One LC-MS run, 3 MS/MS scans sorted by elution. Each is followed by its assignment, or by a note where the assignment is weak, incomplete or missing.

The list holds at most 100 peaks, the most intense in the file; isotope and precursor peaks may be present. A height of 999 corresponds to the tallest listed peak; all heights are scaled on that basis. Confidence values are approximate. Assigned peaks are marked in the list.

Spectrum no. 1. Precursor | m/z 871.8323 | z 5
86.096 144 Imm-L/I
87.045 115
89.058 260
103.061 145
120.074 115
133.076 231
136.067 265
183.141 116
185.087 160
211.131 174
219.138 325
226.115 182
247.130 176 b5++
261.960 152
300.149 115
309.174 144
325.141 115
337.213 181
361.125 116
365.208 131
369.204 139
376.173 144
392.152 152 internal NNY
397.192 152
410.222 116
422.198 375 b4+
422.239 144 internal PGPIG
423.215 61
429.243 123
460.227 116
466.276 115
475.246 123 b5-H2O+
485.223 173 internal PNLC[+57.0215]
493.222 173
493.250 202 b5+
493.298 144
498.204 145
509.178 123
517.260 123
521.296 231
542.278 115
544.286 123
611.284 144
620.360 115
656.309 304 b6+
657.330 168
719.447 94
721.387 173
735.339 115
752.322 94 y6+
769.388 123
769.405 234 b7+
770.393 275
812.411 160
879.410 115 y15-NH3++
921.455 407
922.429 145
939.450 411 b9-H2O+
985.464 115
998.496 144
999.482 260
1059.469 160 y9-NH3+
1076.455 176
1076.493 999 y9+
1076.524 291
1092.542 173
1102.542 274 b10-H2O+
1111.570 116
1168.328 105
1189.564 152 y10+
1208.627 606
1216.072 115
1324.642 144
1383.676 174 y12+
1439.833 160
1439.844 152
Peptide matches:
1) [+57.0215]-IGGHAYLSTYPGPIGVVVSPQLFGLNNYGHIPNLC[+57.0215]SLC[+57.0215]GR 0.35
2) IGGH[+57.0215]AYLSTYPGPIGVVVSPQLFGLNNYGHIPNLC[+57.0215]SLC[+57.0215]GR 0.05

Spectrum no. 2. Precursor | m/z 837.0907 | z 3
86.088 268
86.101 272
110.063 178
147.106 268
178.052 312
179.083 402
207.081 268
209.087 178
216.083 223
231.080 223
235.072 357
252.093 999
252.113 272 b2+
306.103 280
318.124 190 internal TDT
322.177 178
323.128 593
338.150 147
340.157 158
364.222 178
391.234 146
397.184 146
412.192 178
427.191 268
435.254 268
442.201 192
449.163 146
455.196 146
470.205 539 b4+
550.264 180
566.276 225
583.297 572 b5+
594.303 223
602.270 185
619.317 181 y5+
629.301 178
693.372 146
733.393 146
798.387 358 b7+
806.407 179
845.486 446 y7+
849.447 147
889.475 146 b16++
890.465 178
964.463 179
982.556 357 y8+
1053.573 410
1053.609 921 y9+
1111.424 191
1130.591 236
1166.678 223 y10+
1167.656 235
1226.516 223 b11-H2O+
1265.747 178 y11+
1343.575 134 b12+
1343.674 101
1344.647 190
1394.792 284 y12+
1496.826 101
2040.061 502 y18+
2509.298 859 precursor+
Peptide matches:
1) [+57.0215]-GHAFLSQTDTEVIAHLLEETLK 0.50
2) GH[+57.0215]AFLSQTDTEVIAHLLEETLK 0.25

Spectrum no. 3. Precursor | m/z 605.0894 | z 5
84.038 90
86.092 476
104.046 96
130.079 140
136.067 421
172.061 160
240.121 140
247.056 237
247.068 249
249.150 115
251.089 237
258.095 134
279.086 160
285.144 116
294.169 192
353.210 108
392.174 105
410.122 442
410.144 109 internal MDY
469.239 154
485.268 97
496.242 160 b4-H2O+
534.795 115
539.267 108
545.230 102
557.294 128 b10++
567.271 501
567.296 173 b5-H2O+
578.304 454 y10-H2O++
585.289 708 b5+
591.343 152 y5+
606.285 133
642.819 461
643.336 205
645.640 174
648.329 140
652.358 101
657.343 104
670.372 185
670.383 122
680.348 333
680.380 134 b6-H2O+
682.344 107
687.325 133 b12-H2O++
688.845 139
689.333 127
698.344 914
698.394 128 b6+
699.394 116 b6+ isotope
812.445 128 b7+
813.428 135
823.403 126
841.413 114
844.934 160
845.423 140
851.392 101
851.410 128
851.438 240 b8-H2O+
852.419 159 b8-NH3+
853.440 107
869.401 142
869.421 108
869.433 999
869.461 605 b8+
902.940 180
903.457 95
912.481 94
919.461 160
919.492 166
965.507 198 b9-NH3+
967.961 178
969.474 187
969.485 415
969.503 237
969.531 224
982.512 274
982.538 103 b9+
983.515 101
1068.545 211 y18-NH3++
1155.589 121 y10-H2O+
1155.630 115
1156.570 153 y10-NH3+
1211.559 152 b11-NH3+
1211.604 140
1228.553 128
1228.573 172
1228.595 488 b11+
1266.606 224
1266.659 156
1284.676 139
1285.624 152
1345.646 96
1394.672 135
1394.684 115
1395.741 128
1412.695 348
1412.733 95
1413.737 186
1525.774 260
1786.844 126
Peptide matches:
1) ELRDALNGIMDYLQESVGTH[+57.0215]MPSIFK 0.15
2) ELRDALNGIMD[+57.0215]YLQESVGTHMPSIFK 0.15

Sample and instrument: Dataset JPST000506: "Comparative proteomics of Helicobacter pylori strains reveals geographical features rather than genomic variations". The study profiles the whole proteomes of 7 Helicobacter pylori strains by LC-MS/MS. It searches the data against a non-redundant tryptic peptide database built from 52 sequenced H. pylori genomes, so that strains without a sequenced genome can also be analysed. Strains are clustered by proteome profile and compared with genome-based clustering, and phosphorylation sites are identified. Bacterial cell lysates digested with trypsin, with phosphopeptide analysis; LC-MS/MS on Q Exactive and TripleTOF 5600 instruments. The sample: organism: Helicobacter pylori. Protease: trypsin.